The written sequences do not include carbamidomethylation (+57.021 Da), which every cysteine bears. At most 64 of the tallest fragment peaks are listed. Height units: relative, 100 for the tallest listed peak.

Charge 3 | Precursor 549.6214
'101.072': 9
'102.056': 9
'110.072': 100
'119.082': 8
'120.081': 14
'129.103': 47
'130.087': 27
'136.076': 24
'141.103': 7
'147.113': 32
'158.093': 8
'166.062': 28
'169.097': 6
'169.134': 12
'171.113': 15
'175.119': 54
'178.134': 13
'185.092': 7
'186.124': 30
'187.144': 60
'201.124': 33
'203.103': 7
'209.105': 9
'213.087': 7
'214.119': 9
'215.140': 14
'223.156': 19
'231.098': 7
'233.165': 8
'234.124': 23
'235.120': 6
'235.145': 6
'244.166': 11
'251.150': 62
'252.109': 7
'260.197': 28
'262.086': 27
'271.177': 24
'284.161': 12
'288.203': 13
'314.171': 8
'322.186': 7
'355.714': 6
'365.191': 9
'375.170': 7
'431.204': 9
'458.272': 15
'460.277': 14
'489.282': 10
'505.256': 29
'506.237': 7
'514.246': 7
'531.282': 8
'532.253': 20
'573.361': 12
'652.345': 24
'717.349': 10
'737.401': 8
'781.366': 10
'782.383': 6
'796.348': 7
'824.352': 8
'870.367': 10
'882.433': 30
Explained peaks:
| m/z | ion |
|---|---|
| 102.056 | imm. E |
| 110.072 | imm. H |
| 129.103 | y1-18 |
| 130.087 | y1-17 |
| 147.113 | y1 |
| 223.156 | a2 |
| 251.150 | b2 |
| 260.197 | y2 |
| 314.171 | int. LAE |
| 322.186 | int. AHL |
| 355.714 | y6^2 |
| 365.191 | b3 |
| 460.277 | y4 |
| 573.361 | y5 |
Assignment: LHNVETGDAHLAELK
P(correct): 99%
Modified residues: none
Theoretical neutral mass: 1645.8424 Da
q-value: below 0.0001
Protein: 6-phosphogluconate dehydrogenase 2 (NCU11370, A7UX45)
Residues: 265-279
Neutral mass: 1645.842 Da

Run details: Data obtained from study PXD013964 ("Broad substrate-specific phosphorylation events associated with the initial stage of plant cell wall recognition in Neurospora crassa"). The biological material was derived from Neurospora crassa. The sample: strain: FGSC 2489; genotype: wild type; medium: Vogel's salts, pre-grown on 2% sucrose; treatment: D-galacturonic acid + L-rhamnose; dose: 1 mM each; time: 2 minute. Protein digestion was performed with trypsin. Instrument for these spectra: Q Exactive.